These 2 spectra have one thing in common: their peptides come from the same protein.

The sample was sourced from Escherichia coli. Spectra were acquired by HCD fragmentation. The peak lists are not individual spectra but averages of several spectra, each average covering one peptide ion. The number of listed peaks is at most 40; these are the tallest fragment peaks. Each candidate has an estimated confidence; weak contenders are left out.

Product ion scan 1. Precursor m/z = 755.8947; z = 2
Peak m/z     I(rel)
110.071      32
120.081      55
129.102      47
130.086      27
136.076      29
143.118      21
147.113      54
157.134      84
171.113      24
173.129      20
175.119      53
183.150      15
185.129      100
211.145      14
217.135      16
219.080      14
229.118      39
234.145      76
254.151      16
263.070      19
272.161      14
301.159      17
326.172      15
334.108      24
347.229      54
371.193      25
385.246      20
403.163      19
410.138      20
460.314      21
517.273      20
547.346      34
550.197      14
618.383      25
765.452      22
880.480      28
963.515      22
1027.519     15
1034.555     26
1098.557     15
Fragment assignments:
immonium F	120.081
y1-H2O+	129.102
y1-NH3+	130.086
y1+	147.113
a2+	157.134
b2+	185.129
internal AM[+15.9949]	219.080
internal DL	229.118
y2+	234.145
internal M[+15.9949]D	263.070
a3+	272.161
internal AM[+15.9949]D	334.108
y3+	347.229
internal ADLA	371.193
internal ASIL	385.246
internal M[+15.9949]DF	410.138
y4+	460.314
y5+	547.346
y6+	618.383
y7+	765.452
y8+	880.480
y9-CH4SO+	963.515
y9+	1027.519
y10-CH4SO+	1034.555
y10+	1098.557
Sequence: LADLAM[+15.9949]DFASILSK [secure, 99%]

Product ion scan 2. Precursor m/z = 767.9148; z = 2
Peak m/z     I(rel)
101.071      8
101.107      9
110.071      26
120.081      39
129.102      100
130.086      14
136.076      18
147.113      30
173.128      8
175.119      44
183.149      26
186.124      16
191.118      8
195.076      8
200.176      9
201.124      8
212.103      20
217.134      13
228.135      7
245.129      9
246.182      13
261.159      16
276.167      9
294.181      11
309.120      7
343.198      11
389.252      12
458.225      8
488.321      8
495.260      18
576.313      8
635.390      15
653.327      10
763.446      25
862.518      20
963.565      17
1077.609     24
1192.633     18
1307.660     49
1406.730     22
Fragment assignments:
immonium Q	101.071
a1+	101.107
immonium F	120.081
internal TV-CO	173.128
y1+	175.119
a2+	200.176
internal TV	201.124
internal VQ	228.135
y2+	276.167
b3+	343.198
y3+	389.252
b4+	458.225
y4+	488.321
y5+	635.390
y6+	763.446
y7+	862.518
y8+	963.565
y9+	1077.609
y10+	1192.633
y11+	1307.660
y12+	1406.730
Sequence: KVDDNTVQFVLTR [secure, 99%]

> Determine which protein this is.
Dipeptide-binding protein (dppA, P23847).

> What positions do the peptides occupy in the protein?
KVDDNTVQFVLTR (157-169), LADLAMDFASILSK (175-188).

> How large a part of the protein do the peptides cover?
A total of 27 of 535 residues (5%).